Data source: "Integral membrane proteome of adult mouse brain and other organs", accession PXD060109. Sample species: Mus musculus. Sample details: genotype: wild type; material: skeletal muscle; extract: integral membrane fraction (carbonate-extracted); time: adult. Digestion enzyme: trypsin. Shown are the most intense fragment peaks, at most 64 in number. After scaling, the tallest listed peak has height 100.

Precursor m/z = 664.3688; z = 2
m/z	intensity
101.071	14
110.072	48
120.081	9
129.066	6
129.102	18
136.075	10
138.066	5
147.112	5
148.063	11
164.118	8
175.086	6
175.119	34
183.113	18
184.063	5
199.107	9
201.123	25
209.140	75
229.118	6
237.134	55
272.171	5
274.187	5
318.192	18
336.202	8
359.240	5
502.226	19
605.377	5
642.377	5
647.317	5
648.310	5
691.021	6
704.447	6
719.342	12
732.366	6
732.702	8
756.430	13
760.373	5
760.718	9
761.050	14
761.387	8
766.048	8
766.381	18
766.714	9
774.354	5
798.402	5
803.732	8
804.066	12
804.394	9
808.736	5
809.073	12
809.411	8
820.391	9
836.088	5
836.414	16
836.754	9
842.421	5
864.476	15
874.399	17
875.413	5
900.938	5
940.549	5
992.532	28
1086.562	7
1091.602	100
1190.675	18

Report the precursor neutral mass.
1326.723 Da, where the mass equals 2 times (m/z − 1.00728).

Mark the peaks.
101.071  imm. Q
110.072  imm. H
120.081  imm. F
175.119  y1
209.140  a2
237.134  b2
318.192  b3-H2O
336.202  b3
359.240  y3
605.377  y5
704.447  y6
864.476  y7
992.532  y8
1091.602  y9
1190.675  y10

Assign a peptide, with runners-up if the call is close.
HVVQC[Carbamidomethyl]VFVAIR
Estimated confidence: 0.99
Lower-ranked matches: none

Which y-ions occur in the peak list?
y1, y3, y5, y6, y7, y8, y9 and y10.